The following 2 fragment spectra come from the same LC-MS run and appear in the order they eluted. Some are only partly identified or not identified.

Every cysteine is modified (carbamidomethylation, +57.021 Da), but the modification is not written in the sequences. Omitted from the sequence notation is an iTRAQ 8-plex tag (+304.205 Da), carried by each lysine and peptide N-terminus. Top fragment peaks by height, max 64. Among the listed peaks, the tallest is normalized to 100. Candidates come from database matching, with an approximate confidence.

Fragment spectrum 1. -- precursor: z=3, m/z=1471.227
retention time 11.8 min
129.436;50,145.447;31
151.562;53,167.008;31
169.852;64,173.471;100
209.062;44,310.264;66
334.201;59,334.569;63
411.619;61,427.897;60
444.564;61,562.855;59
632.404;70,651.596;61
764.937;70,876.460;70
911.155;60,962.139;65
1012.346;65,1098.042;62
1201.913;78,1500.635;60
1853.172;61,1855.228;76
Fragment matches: nothing assigned
Best hit: no confident match
Observed mass: 4410.659 Da

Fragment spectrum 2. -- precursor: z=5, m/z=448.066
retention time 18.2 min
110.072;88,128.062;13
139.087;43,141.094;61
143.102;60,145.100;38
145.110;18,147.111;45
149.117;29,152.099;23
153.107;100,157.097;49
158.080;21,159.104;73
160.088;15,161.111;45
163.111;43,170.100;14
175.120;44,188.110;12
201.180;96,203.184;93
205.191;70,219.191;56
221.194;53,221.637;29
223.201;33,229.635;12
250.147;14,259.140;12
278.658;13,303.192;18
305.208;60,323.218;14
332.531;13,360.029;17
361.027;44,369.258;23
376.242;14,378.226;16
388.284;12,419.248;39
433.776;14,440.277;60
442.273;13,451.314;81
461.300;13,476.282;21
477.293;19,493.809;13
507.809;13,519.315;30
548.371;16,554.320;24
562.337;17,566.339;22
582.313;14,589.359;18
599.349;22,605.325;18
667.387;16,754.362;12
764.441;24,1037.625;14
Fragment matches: nothing assigned
Best hit: unidentified
Observed mass: 2235.294 Da

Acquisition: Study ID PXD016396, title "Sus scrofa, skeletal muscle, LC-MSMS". Species of origin: Sus scrofa domesticus. Muscle lysed in SDS/urea buffer with PMSF, reduced with TCEP, alkylated with iodoacetamide, trypsin digested, iTRAQ 8-plex labelled, pooled and fractionated; nano-LC-MS/MS on an Orbitrap instrument. The sample: run type: fraction series; strain: Duroc x Landrace x Large White crossbred; material: longissimus dorsi skeletal muscle; multiplexed diets: control (1.31% lysine), lysine deficiency (0.83% lysine), lysine rescue, pooled reference; fraction: 12. Digestion protease: trypsin. Acquisition details: instrument Orbitrap Fusion, fragmentation HCD.